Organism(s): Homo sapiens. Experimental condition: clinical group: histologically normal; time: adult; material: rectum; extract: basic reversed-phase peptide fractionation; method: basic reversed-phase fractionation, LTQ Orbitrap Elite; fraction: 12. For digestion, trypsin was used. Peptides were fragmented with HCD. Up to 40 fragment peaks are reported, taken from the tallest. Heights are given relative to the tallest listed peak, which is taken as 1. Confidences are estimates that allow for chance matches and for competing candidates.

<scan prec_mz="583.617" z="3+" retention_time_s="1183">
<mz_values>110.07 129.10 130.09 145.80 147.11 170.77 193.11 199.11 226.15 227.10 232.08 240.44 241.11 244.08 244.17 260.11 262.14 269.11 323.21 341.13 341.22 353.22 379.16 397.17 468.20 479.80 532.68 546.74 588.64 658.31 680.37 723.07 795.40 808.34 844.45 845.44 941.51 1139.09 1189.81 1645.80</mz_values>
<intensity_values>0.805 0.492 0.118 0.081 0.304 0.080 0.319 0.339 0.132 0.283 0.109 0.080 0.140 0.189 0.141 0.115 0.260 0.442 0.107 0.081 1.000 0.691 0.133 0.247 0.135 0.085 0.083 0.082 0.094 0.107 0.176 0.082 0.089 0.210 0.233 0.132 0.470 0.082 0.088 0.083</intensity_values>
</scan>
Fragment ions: 110.07 immonium H; 129.10 y1-H2O; 130.09 y1-NH3; 147.11 y1; 241.11 a2; 262.14 y2; 269.11 b2; 323.21 internal PPK; 379.16 b3-H2O; 397.17 b3; 468.20 b4; 680.37 internal PPKKNN(deam); 808.34 b7; 844.45 y7; 941.51 y8
Rank 1: HMQANPEPPKKNN(deam)DK
Certainty: 0.60
Could also be: HMQANPEPPKKN(deam)NDK [0.35]
Protein match: Ras suppressor protein 1 (RSU1, Q15404)
Position in protein: 249-263
Protein's organism: Homo sapiens
Precursor neutral mass: 1747.829 Da